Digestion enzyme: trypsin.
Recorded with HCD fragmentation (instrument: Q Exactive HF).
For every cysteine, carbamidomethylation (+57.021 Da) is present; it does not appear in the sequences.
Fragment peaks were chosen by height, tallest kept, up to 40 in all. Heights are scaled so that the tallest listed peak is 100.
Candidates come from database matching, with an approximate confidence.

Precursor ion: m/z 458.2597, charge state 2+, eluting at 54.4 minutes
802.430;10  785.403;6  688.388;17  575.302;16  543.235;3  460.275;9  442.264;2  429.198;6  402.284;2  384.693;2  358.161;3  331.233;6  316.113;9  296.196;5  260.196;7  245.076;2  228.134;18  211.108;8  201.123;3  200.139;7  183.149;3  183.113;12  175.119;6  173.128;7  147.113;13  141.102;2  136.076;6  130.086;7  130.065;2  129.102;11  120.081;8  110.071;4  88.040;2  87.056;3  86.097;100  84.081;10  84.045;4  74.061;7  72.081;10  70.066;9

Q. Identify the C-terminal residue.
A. Lysine (K)

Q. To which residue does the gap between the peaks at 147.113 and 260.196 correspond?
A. The spacing of 113.083 matches leucine or isoleucine (L/I), whose residue mass is 113.084.

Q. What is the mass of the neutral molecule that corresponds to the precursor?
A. By the relation M = (m/z − 1.00728) × 2, M is 914.505 Da.

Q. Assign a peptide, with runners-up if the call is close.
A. LNIDEALK [99%]

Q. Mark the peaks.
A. {"imm E-H2O": 84.045, "imm K-NH3": 84.081, "imm L/I": 86.097, "imm N": 87.056, "imm D": 88.040, "y_1-H2O": 129.102, "y_1-NH3": 130.086, "y_1": 147.113, "a_2": 200.139, "b_2-NH3": 211.108, "b_2": 228.134, "internal DE": 245.076, "y_2": 260.196, "internal DEA": 316.113, "y_3": 331.233, "internal IDE": 358.161, "internal IDEA": 429.198, "y_4-H2O": 442.264, "y_4": 460.275, "y_5": 575.302, "y_6": 688.388, "y_7-NH3": 785.403, "y_7": 802.430}

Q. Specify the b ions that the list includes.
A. b2.